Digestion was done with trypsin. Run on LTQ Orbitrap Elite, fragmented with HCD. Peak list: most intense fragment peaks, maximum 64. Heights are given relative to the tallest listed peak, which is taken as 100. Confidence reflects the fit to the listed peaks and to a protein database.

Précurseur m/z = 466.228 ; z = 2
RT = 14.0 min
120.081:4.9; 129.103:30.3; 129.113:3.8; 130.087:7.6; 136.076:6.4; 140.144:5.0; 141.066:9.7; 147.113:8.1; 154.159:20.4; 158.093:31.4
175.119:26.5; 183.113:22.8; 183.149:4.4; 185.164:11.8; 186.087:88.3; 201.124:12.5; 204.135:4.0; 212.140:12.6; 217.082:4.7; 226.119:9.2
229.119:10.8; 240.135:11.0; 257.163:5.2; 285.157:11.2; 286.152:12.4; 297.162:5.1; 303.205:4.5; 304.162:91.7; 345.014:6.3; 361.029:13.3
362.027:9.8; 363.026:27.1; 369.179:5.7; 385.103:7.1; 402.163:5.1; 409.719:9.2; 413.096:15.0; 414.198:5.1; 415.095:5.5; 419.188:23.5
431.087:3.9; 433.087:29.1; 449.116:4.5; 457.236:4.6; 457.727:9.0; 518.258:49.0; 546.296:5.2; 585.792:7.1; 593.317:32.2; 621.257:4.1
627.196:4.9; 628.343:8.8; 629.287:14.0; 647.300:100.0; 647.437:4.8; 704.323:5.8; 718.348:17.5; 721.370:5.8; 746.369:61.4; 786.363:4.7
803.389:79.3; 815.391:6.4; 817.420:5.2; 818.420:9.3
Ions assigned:
y1 +R 175.119
y2 +E 304.162
y3 +D 419.188
y4 +V 518.258
y5 +E 647.300
y6 +V 746.369
y7 +G 803.389
b2 +(+57.02)-AG 186.087
b3 +V 285.157
b4 +E 414.198
y2-H2O 286.152
y3-NH3 402.163
y5-H2O 629.287
y7-NH3 786.363
a2 158.093
a3 257.163
int VE-CO 201.124
int VE 229.119
immonium R 129.113
ID: (+57.02)-AGVEVDER
Estimated confidence: 0.90
PTMs: carbamidomethylation on the N-terminus; Chemical formula: C37H62N12O16; Calculated monoisotopic mass: 930.4407 Da; Explained intensity: 59%; Bond coverage: 7 of 7; Order not fixed by the main ion series: none